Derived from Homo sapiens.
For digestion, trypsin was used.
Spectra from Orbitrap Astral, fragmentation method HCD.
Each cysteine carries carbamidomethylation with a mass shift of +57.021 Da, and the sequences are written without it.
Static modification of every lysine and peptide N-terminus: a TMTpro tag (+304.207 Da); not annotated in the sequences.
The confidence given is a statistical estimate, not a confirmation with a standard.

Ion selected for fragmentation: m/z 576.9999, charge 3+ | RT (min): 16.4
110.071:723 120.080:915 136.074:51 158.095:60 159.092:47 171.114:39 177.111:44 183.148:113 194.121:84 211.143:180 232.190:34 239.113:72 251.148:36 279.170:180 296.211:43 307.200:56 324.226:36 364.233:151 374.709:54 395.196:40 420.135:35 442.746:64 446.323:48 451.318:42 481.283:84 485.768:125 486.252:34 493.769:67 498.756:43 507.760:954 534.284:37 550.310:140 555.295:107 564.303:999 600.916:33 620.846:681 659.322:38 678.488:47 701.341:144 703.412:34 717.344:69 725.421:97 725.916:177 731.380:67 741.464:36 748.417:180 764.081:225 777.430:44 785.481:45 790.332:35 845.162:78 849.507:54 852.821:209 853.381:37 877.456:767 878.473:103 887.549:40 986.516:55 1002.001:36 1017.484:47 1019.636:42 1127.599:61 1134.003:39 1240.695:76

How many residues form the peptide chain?
Residues: 12.

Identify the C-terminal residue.
L/I (leucine or isoleucine).

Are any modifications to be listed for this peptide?
No, none to report.

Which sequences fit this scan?
DNTIEHLLPLFL (98%)

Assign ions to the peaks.
- 279.170: y2 +FL
- 534.284: b2 +DN
- 748.417: b4 +TI
- 877.456: b5 +E
- 507.760: b6(2+) +H
- 1127.599: b7 +L
- 564.303: b7(2+)
- 1240.695: b8 +L
- 620.846: b8(2+)
- 725.916: b10(2+) +PL
- 498.756: b6-H2O(2+)
- 555.295: b7-H2O(2+)
- 183.148: internal LP-CO
- 211.143: internal LP
- 251.148: internal HL
- 324.226: internal LLP
- 364.233: internal HLL
- 110.071: imm H
- 120.080: imm F

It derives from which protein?
Serine/threonine-protein phosphatase 2A 65 kDa regulatory subunit A alpha isoform (PPP2R1A, P30153), residues 359 to 370.

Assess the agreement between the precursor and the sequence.
Compared with the calculated m/z (577.0000), the error amounts to -0.2 ppm.

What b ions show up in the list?
b2, b4, b5, b6, b7, b8 and b10.